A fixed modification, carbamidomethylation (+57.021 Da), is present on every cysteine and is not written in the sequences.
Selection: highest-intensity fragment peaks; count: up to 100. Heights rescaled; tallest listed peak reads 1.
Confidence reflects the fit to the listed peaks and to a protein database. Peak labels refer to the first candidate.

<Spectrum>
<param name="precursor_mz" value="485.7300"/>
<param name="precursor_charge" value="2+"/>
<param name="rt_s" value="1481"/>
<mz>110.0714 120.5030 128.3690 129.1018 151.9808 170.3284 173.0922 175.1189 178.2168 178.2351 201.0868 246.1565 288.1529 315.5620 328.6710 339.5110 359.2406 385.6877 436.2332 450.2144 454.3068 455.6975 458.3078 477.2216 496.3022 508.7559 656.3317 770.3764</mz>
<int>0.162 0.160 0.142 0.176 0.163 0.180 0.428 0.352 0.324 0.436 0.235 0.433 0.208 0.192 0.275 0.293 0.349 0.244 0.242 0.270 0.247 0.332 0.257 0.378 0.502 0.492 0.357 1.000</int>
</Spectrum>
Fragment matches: 175.1189 [y1 +R] | 246.1565 [y2 +A] | 359.2406 [y3 +L] | 496.3022 [y4 +H] | 656.3317 [y5 +C] | 328.6710 [y5 2+] | 770.3764 [y6 +N] | 385.6877 [y6 2+] | 450.2144 [y7 2+ +E] | 201.0868 [b2 +AE] | 173.0922 [a2] | 477.2216 [prec-NH3 2+] | 110.0714 [H immonium]
Likeliest peptide: AENCHLAR
P(correct): 99%
Modifications: only the fixed ones | Error: +0.4 ppm | Matched intensity: 56% | Bond coverage: 7 of 7 | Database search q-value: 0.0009 | Protein's organism: Bos taurus | Observed mass: 969.445 Da | Residues whose order the peaks leave open: none

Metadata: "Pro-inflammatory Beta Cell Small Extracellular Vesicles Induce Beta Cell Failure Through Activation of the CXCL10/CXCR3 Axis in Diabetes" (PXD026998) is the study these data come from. The material is from Mus musculus. Pelleted small EVs lysed in 2% SDS, BCA quantified, trypsin digested overnight; nanoLC-MS/MS on Orbitrap Fusion Lumos in data-dependent mode; MaxQuant/Andromeda search against mouse SwissProt, label-free with match between runs. Sample details: strain: MIN6; material: small extracellular vesicles from beta cells. The sample was digested using trypsin. Which instrument and fragmentation? Orbitrap Fusion Lumos and HCD.